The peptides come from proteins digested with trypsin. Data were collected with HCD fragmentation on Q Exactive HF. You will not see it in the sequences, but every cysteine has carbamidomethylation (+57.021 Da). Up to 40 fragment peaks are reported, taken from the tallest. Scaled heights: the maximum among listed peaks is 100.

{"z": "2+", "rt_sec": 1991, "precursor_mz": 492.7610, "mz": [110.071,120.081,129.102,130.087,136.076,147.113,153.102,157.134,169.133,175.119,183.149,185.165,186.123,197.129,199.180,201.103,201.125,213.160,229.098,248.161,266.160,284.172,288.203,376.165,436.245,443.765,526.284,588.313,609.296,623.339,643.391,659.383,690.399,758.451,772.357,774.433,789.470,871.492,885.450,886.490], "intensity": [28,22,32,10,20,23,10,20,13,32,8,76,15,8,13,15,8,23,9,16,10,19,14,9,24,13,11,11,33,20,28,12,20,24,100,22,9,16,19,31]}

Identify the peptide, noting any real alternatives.
VLYDFTAR
P(correct): 0.98

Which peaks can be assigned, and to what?
175.119: y1+ +R; 609.296: y5+; 772.357: y6+ +Y; 885.450: y7+ +L; 213.160: b2+ +VL; 185.165: a2+; 120.081: immonium F; 136.076: immonium Y

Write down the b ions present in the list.
b2.

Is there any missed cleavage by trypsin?
None present.

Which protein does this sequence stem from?
Epidermal growth factor receptor kinase substrate 8-like protein 2 (EPS8L2, G5E5T1), residues 637 to 644.

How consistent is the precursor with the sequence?
The expected m/z is 492.7611, making the error -0.2 ppm.